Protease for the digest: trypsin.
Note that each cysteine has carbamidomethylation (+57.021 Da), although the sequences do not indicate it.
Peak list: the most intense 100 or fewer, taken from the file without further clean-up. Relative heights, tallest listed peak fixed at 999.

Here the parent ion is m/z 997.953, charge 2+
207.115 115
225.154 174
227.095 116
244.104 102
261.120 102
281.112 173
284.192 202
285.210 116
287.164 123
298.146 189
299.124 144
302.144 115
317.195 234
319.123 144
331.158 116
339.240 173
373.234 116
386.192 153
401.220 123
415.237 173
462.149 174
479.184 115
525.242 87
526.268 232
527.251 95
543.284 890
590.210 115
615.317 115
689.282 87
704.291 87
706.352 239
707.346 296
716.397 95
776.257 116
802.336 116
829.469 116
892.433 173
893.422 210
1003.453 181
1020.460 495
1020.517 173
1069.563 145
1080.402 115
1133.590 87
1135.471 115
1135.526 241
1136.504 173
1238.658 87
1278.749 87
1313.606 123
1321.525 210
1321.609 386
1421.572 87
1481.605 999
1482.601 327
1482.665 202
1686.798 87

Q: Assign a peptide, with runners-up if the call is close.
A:
1. LGLMVCWDQWYPEAAR	confident

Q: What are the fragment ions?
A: y3 at 317.195, y5 at 543.284, y6 at 706.352, y7 at 892.433, y9 at 1135.526, y10 at 1321.609, y11 at 1481.605, b3 at 284.192, b4 at 415.237, y5-NH3 at 526.268, y8-NH3 at 1003.453, GLMV internal at 401.220, y11 iso1 at 1482.601

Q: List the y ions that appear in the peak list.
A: y3, y5, y6, y7, y9, y10 and y11.

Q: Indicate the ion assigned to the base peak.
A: The annotation at m/z 1481.605 is y11, which stands for the last 11 residues (CWDQWYPEAAR), charge 1+.